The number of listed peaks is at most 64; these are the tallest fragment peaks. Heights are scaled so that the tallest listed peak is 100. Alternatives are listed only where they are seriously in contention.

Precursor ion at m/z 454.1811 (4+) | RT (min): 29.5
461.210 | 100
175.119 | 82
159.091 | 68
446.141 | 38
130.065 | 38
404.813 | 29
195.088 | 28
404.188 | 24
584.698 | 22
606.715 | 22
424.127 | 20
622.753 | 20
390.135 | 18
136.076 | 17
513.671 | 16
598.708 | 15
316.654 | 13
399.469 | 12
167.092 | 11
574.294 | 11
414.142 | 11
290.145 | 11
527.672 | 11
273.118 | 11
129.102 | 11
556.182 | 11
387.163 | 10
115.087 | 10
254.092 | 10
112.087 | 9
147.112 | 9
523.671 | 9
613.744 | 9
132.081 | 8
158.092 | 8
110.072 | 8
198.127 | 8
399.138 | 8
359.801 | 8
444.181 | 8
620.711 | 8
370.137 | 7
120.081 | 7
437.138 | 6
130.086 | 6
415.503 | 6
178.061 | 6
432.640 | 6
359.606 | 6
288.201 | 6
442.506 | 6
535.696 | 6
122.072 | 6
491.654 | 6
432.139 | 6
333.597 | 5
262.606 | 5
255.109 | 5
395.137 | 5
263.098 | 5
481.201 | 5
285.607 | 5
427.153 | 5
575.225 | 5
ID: GHC[Carbamidomethyl]NTPGEYWLGNDR plus a calcium ion in place of two protons (+37.947 Da), site not determined
Confidence: fairly confident
Other candidates: none close
From protein: Fibrinogen beta chain (LOC106578170, A0A1S3NAJ7)
Location: 309-323
Taxon: Salmo salar
Assigned peaks: 175.119 -> y1 | 290.145 -> y2 | 404.188 -> y3 | 461.210 -> y4 | 574.294 -> y5 | 622.753 -> y10^2 | 195.088 -> b2 | 178.061 -> b3^2 | 285.607 -> b5^2 | 446.141 -> b8^2 | 527.672 -> b9^2 | 620.711 -> b10^2 | 158.092 -> y1-17 | 273.118 -> y2-17 | 387.163 -> y3-17 | 444.181 -> y4-17 | 613.744 -> y10-18^2 | 437.138 -> b8-18^2 | 167.092 -> a2 | 110.072 -> immonium H | 112.087 -> immonium R-17 | 136.076 -> immonium Y | 159.091 -> immonium W

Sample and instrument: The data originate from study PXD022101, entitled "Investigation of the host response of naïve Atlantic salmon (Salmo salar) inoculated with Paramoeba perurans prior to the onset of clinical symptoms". Sample species: Salmo salar. Sample conditions: material: blood serum. Digestion was done with trypsin. Instrument: Q Exactive, HCD.